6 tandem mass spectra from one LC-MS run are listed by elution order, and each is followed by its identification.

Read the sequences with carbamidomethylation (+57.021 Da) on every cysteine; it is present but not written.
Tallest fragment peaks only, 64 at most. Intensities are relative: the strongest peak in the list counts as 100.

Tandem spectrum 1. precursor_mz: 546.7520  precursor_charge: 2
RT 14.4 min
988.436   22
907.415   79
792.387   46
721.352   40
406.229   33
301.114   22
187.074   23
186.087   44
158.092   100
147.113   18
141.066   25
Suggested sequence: NADAWEATSK, 99%
Peak assignments: y1 = 147.113; a2 = 158.092; b2 = 186.087; b3 = 301.114; y4 = 406.229; y6 = 721.352; y7 = 792.387; y8 = 907.415

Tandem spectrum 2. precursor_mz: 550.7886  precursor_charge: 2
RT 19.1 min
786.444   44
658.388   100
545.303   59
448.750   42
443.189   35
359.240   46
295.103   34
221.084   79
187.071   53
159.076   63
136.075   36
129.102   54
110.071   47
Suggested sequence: DAQQIADIAR, 99%
Peak assignments: a2 = 159.076; b2 = 187.071; y3 = 359.240; b4 = 443.189; y8-H2O²⁺ = 448.750; y5 = 545.303; y6 = 658.388; y7 = 786.444

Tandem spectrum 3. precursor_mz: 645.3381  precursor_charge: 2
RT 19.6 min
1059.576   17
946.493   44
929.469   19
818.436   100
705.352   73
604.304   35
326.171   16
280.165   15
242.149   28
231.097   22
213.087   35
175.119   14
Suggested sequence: ETLQLTQDSVR, 99%
Peak assignments: y1 = 175.119; b2-H2O = 213.087; b2 = 231.097; int LQ = 242.149; b3-H2O = 326.171; y5 = 604.304; y6 = 705.352; y7 = 818.436; y8 = 946.493; y9 = 1059.576

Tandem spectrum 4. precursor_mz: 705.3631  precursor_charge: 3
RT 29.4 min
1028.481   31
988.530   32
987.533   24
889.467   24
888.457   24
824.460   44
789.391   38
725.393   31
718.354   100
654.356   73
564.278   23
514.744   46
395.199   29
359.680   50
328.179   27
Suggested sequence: EGVQCLIGNGVVVAPDALM[Oxidation]R, 90%
Peak assignments: y6²⁺ = 359.680; y7²⁺ = 395.199; y6-CH4SO = 654.356; y6 = 718.354; y7-CH4SO = 725.393; y7 = 789.391; y8-CH4SO = 824.460; y8 = 888.457; y8 M+1 = 889.467; y9 = 987.533; b10 = 1028.481

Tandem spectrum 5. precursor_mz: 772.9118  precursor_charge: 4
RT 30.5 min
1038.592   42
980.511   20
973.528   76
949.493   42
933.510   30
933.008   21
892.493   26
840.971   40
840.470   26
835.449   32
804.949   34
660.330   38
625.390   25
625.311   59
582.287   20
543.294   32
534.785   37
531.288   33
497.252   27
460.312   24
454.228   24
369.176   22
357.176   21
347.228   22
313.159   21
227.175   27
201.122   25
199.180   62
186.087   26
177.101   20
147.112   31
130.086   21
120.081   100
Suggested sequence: VM[Oxidation]IHQPLGGFQGQATDIQIHAQEILSIK, 90%
Peak assignments: Imm-F = 120.081; y1-NH3 = 130.086; y1 = 147.112; int QG = 186.087; int LS = 201.122; b5²⁺ = 313.159; y3 = 347.228; int DIQ = 357.176; y4 = 460.312; b4 = 497.252; b5 = 625.311; y14²⁺ = 804.949; b7 = 835.449; y15²⁺ = 840.470; y15²⁺ M+1 = 840.971; y17²⁺ = 933.008; y17²⁺ M+1 = 933.510; b9 = 949.493; y9 = 1038.592
Another precursor seems to contribute: IIGIDLGTTNSCVSILENGNVK, 3+, precursor 773.07. Ions: b2 = 227.175; y5 = 531.288; b6 = 625.390; y6 = 660.330; y9 = 973.528

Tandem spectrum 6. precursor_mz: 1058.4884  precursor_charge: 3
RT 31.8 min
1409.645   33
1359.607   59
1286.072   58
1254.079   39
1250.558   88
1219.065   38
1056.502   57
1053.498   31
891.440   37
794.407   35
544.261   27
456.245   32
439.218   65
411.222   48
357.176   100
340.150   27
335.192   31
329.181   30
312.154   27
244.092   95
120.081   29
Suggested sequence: QDIVFAGGGEEEHWSQSFLFDAM[Oxidation]GALSTK, 90%
Peak assignments: Imm-F = 120.081; b2 = 244.092; a3 = 329.181; y3 = 335.192; b3-NH3 = 340.150; b3 = 357.176; b4-NH3 = 439.218; b4 = 456.245; y8 = 794.407; y10 = 1056.502; y23²⁺ = 1250.558; y24-CH4SO²⁺ = 1254.079; y24²⁺ = 1286.072; y25²⁺ = 1359.607

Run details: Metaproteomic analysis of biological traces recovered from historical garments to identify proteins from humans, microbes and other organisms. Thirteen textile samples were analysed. The sample: material: biological traces on historical clothing; extract: SDS-PAGE single band, trypsin digest. Enzymatic digestion was performed using trypsin. Instrument of acquisition: Orbitrap Astral.